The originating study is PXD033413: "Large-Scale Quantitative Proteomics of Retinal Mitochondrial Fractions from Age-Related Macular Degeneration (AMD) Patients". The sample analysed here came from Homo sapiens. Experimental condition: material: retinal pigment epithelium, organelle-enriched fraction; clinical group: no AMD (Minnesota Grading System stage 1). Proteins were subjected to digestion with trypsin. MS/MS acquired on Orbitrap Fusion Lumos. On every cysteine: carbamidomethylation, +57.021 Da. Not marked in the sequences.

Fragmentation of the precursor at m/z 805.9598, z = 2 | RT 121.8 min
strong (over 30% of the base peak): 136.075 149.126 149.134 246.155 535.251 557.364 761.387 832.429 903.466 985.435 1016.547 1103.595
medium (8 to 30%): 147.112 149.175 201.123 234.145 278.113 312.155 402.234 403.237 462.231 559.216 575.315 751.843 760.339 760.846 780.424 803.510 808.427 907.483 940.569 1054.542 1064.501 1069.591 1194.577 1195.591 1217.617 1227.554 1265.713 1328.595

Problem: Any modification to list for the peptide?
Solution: Modifications to report: none.

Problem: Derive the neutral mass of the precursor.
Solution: Applying (m/z − 1.00728) × 2 yields 1609.905 Da.

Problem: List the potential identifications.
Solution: LSELVEHVFPLLSK [99%]

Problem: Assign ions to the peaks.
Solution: 557.364 is y_5 | 1069.591 is y_9 | 147.112 is y_1 | 234.145 is y_2 | 907.483 is b_8 | 1054.542 is b_9 | 312.155 is b_3-H2O | 201.123 is b_2 | 940.569 is y_8 | 808.427 is b_7 | 803.510 is y_7 | 780.424 is a_7
Probably co-isolated: ETYNSLAAWLTDAR (2+), giving 246.155 is y_2 | 462.231 is y_4 | 575.315 is y_5 | 761.387 is y_6 | 832.429 is y_7 | 903.466 is y_8 | 1016.547 is y_9 | 1217.617 is y_11